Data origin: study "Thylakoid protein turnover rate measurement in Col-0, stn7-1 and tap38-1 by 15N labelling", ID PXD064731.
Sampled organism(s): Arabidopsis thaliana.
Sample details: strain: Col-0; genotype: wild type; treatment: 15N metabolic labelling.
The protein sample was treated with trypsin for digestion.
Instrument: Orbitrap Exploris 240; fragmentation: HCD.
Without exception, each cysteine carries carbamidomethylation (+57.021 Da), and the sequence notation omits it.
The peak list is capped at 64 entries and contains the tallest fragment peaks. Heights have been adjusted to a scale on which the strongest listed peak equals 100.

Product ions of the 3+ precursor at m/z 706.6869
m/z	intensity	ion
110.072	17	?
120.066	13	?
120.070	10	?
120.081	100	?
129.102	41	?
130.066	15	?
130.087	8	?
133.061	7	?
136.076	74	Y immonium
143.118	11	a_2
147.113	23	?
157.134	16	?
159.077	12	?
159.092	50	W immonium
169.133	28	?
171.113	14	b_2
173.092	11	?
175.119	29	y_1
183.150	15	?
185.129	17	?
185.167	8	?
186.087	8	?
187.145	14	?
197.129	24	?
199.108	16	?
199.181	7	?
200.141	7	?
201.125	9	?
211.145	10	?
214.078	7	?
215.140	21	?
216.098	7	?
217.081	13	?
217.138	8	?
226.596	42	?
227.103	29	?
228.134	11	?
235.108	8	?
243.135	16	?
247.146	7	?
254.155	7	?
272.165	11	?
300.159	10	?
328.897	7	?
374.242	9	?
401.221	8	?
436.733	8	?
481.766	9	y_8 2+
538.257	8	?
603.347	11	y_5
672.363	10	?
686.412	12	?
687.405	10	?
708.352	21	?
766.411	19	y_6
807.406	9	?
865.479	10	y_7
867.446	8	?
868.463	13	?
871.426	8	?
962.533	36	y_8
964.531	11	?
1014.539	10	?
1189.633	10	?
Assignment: LGLDCANWPEPVYSDLLR, 90%
PTMs: only the fixed ones; Formula: C95H144N24O29S; Theoretical neutral mass: 2117.0252 Da; Mass error: +6.5 ppm; Bonds covered: 6 of 17; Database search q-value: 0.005; Precursor neutral mass: 2117.039 Da; Order taken from the database: L1-G2, L3-E10, S14-L17